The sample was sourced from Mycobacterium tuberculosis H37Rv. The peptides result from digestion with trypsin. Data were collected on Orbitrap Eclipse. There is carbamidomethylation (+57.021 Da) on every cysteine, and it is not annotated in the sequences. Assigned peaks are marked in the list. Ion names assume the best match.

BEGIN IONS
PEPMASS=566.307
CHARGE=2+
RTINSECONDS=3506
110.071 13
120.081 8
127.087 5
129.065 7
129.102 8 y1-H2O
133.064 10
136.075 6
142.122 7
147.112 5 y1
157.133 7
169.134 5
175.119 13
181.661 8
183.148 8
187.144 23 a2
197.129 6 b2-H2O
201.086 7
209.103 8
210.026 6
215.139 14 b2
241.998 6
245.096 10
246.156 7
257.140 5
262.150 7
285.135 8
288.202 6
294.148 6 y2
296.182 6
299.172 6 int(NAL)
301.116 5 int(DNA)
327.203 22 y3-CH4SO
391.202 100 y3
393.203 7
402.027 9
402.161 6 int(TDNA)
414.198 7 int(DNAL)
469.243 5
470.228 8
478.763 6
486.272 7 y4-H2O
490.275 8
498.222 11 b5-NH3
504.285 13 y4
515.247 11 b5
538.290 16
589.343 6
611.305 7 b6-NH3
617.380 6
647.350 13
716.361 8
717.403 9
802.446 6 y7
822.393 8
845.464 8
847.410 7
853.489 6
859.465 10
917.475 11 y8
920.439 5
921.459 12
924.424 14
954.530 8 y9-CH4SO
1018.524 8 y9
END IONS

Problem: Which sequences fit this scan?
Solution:
1. ITDNALIPM[+15.9949]K | 0.99

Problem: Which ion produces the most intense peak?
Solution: The signal at m/z 391.202 corresponds to y3, namely the last 3 residues (PMK), charge 1+.

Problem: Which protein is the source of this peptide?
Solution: Probable succinate dehydrogenase [iron-sulfur subunit] (Succinic dehydrogenase) (Rv0247c, O53669), residues 218 to 227.

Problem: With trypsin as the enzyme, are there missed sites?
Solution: Missed sites: 0.

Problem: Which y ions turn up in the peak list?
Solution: y1, y2, y3, y4, y7, y8 and y9.